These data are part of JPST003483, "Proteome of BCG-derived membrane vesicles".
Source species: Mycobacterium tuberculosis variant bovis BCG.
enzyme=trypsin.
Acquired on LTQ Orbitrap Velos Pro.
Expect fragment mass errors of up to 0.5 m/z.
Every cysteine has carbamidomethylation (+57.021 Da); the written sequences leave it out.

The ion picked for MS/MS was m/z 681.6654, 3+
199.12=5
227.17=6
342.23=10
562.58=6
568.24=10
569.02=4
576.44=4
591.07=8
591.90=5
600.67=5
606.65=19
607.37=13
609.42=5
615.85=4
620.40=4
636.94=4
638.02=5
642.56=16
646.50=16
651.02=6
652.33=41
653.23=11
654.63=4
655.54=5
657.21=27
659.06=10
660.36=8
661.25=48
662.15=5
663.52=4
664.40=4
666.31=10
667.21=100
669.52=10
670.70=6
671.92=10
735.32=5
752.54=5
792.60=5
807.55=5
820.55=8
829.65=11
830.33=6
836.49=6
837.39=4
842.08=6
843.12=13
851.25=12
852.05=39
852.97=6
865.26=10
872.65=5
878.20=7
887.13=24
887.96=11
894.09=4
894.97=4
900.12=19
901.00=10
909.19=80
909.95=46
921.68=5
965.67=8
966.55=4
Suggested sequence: not identified
Measured neutral mass: 2041.974 Da